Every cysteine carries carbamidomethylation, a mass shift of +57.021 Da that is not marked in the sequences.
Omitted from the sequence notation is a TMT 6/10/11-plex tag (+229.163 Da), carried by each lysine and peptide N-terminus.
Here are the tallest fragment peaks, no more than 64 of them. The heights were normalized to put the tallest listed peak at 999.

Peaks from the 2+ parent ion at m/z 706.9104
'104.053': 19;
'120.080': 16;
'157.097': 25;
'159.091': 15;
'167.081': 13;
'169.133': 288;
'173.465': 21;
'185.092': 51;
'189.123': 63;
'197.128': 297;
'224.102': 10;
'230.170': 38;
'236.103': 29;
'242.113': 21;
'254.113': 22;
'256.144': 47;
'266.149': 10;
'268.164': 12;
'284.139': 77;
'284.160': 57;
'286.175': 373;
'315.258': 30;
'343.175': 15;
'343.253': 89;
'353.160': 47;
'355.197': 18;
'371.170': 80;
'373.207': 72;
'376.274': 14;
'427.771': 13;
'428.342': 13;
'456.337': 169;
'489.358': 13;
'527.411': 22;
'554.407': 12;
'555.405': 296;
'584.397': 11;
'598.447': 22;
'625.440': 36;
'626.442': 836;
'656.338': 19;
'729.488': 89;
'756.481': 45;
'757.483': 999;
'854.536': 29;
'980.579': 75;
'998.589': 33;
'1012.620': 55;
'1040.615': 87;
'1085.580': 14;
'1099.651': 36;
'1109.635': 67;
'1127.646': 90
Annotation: [(189.123, "y2"), (286.175, "y3"), (373.207, "y4"), (656.338, "y6"), (343.253, "b1"), (456.337, "b2"), (555.405, "b3"), (626.442, "b4"), (757.483, "b5"), (854.536, "b6"), (1040.615, "b7"), (1127.646, "b8"), (268.164, "y3-H2O"), (355.197, "y4-H2O"), (1109.635, "b8-H2O"), (315.258, "a1"), (428.342, "a2"), (527.411, "a3"), (598.447, "a4"), (729.488, "a5"), (1012.620, "a7"), (1099.651, "a8"), (157.097, "internal SP-CO"), (167.081, "internal SP-H2O"), (169.133, "internal PV-CO"), (185.092, "internal SP"), (197.128, "internal PV"), (256.144, "internal PW-CO"), (266.149, "internal SPV-H2O"), (284.139, "internal PW"), (284.160, "internal SPV"), (353.160, "internal PWS-H2O"), (371.170, "internal PWS"), (104.053, "M immonium"), (159.091, "W immonium"), (230.170, "tag ion")]
Top hit: ILVAMPWSPVA (prob. 99%)
Modified residues: only the fixed ones
Monoisotopic mass: 1411.8100 Da
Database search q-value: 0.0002
Protein's organism: Chaetomium thermophilum
Residues whose order the peaks leave open: V10-A11

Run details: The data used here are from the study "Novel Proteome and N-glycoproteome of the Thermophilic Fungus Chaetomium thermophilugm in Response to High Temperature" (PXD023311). The sample was obtained from Thermochaetoides thermophila. Sample details: strain: CGMCC 3.17990; material: mycelium; medium: CCM medium; time: 3 days growth; temperature: 30, 50 and 55 °C mixed in one TMT set; fraction: 15. The protease here was trypsin. For these measurements the instrument was Q Exactive Plus and fragmentation was done by HCD.